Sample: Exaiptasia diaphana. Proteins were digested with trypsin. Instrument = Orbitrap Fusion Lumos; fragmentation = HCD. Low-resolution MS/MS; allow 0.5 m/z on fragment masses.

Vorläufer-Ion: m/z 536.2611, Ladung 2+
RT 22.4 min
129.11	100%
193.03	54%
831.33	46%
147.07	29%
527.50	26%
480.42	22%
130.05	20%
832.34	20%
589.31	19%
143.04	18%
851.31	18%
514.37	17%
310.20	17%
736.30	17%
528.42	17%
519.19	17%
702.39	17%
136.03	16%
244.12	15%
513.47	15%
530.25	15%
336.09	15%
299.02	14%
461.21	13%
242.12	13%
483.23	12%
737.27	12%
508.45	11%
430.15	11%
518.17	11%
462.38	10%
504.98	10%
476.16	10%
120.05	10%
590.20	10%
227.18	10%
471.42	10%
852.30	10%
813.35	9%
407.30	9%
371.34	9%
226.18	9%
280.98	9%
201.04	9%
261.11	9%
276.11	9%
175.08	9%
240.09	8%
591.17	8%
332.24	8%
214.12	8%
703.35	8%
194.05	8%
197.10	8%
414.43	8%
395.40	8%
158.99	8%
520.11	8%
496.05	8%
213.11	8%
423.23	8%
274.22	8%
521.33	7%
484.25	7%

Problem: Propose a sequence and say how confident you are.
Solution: {"[+57.0215]-YDFKEANK": "good"}

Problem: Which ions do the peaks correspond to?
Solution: y1 (147.07); y2 (261.11); y3 (332.24); y4 (461.21); y5 (589.31); y6 (736.30); y7 (851.31); b2 (336.09); b3 (483.23); y1-H2O (129.11); y2-NH3 (244.12); a1 (193.03); precursor-H2O++ (527.50); immonium F (120.05); immonium Y (136.03); y7 13C (852.30)

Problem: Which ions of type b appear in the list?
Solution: b2 and b3.

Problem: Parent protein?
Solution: ZP domain-containing protein (A0A913XQT1), residues 230 to 237.

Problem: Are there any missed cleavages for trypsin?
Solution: The number of missed sites is 1: after K4.